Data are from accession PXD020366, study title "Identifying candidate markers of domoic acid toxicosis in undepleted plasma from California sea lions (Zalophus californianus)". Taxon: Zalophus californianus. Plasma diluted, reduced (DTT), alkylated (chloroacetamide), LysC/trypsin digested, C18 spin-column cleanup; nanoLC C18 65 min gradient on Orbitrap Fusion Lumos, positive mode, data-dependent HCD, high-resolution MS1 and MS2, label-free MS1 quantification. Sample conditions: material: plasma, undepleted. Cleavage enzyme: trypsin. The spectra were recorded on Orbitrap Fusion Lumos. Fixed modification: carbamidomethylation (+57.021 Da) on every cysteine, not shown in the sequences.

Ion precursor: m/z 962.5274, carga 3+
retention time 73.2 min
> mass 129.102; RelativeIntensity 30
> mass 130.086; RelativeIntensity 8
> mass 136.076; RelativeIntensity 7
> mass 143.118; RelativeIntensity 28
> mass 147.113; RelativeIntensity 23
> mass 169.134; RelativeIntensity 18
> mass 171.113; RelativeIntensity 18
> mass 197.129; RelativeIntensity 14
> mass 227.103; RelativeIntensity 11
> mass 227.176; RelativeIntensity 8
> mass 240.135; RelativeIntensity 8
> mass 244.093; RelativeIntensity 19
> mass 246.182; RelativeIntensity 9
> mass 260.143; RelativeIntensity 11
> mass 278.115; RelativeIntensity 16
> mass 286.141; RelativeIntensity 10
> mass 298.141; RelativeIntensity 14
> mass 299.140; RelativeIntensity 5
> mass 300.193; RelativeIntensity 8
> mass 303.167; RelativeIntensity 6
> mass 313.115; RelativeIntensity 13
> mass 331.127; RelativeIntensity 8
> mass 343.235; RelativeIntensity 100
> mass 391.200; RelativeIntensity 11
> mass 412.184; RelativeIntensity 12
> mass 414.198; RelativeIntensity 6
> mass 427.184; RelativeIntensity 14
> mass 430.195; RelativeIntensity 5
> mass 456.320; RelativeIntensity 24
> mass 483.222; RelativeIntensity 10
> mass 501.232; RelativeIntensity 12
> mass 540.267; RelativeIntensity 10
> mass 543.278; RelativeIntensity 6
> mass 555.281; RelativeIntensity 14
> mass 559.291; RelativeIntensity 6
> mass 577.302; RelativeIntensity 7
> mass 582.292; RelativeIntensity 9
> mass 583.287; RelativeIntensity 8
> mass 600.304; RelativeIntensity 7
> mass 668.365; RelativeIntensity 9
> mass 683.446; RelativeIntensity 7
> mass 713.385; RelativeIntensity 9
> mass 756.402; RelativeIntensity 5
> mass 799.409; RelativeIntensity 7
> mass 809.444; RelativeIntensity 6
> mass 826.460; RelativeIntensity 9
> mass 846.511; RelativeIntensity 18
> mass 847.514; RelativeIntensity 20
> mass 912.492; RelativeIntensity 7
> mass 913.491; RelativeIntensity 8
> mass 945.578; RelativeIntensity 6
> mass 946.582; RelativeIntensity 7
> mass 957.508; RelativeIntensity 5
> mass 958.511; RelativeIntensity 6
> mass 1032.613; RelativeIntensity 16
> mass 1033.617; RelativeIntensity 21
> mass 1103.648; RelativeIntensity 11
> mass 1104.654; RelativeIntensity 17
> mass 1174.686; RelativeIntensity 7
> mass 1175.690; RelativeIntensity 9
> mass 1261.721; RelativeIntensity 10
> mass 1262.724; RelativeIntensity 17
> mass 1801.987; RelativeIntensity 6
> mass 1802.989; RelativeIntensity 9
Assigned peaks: 147.113 is y(1); 246.182 is y(2); 343.235 is y(3); 456.320 is y(4); 683.446 is y(6); 846.511 is y(7); 945.578 is y(8); 1032.613 is y(9); 1103.648 is y(10); 1174.686 is y(11); 1261.721 is y(12); 171.113 is b(2); 286.141 is b(3); 414.198 is b(4); 501.232 is b(5); 600.304 is b(6); 713.385 is b(7); 957.508 is b(9); 756.402 is b(14)(2+); 129.102 is y(1)-H2O; 130.086 is y(1)-NH3; 483.222 is b(5)-H2O; 582.292 is b(6)-H2O; 809.444 is b(8)-NH3; 143.118 is a(2); 169.134 is internal PV-CO; 197.129 is internal PV; 227.103 is internal PE; 227.176 is internal LL; 244.093 is internal DQ; 260.143 is internal MK; 278.115 is internal YN; 298.141 is internal PEA; 300.193 is internal SVL; 313.115 is internal DQS-H2O; 331.127 is internal DQS; 391.200 is internal YNL; 427.184 is internal PEAE; 430.195 is internal VDQS; 540.267 is internal PEAEL; 136.076 is Y immonium; 946.582 is y(8) iso1; 958.511 is b(9) iso1; 1175.690 is y(11) iso1
Putative IDs:
- AVDQSVLLMKPEAELSAASVYNLLPVK - very strong, 99%
Modified residues: none
Calculated mass: 2884.5620 Da
Precursor mass error: -0.6 ppm
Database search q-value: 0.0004
Organism: Zalophus californianus
Precursor neutral mass: 2884.560 Da